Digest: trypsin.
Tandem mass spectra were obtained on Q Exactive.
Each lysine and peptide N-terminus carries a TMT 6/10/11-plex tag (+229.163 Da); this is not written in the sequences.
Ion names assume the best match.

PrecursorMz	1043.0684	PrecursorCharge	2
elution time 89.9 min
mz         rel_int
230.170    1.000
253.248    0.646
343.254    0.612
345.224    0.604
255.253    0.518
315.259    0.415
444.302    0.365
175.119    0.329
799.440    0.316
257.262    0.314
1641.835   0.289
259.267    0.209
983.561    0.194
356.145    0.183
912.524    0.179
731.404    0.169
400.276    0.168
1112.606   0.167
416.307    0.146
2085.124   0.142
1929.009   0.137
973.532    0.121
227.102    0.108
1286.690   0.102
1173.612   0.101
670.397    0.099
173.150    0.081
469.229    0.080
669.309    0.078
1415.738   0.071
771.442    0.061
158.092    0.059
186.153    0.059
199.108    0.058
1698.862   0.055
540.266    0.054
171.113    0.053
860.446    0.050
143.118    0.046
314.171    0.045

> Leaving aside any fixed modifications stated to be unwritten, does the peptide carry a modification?
Yes. Modification list: deamidation on Q4.

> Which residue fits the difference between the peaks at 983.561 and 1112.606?
Measured gap 129.045 versus residue mass 129.043: a match to glutamate (E).

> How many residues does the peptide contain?
17 residues.

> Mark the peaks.
ion	m/z
int AV-CO	143.118
y1-NH3+	158.092
int AV	171.113
y1+	175.119
int TP	199.108
int PQ[Deamidated]	227.102
whole tag	230.170
int ELA	314.171
a1+	315.259
b1+	343.254
y3+	345.224
int PQ[Deamidated]E	356.145
a2+	416.307
b2+	444.302
int PQ[Deamidated]EL	469.229
int PQ[Deamidated]ELA	540.266
int PQ[Deamidated]ELAE	669.309
b4+	670.397
y7+	731.404
a5+	771.442
b5+	799.440
y8+	860.446
b6+	912.524
y9+	973.532
b7+	983.561
b8+	1112.606
y11+	1173.612
y12+	1286.690
y13+	1415.738
y15+	1641.835
prec+	2085.124

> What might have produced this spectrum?
LTPQ[Deamidated]ELAEIESLADAVR
Estimated confidence: 0.98

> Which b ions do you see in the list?
b1, b2, b4, b5, b6, b7 and b8.